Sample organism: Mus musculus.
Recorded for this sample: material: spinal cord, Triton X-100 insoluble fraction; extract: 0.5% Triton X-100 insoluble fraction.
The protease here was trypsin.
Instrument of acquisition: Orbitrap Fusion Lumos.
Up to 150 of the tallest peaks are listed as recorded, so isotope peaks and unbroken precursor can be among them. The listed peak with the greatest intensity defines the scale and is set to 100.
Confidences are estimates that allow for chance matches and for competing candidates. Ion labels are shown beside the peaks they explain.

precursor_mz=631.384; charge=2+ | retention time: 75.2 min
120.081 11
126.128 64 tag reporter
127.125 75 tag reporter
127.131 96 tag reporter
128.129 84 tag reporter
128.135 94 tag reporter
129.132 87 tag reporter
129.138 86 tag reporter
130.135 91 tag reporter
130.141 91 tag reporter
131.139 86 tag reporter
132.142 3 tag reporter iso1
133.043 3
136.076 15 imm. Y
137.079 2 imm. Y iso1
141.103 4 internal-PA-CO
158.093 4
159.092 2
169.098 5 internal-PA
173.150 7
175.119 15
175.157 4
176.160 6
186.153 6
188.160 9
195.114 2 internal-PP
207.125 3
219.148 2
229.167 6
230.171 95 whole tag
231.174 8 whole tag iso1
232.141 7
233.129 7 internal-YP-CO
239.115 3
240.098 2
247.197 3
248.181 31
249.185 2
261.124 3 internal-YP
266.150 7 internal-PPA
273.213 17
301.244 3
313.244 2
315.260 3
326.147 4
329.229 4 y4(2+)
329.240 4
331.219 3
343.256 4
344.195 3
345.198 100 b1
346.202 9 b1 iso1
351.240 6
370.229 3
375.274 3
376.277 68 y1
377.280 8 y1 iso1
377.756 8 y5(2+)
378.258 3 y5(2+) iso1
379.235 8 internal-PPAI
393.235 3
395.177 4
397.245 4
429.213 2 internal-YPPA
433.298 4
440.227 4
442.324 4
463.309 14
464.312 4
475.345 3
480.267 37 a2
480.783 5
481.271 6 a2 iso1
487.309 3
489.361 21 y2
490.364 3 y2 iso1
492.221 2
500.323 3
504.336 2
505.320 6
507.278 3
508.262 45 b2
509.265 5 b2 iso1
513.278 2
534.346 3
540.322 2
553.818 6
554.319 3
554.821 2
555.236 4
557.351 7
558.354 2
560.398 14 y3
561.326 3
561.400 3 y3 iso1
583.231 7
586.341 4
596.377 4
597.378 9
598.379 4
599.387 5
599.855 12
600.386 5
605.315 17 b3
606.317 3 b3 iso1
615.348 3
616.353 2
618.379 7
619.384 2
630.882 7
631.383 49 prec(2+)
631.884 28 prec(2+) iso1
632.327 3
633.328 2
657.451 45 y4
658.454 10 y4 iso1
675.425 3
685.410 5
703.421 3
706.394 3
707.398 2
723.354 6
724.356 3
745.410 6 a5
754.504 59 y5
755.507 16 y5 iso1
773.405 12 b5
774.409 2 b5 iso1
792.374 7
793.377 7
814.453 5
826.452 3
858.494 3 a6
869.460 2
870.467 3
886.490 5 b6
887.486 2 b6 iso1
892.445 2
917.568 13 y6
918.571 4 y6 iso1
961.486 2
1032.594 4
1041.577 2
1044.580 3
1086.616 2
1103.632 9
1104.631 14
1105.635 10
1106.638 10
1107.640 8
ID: (tmt)-DYPPAIK(tmt)
How sure: 99%
Modifications: a TMT 6/10/11-plex tag on the N-terminus and a TMT 6/10/11-plex tag on K7; Calculated monoisotopic mass: 1260.7484 Da; Intensity explained: 77%; Cleavages seen: 6 of 6; Organism: Mus musculus; Observed mass: 1260.753 Da; Residues the ladder does not order: none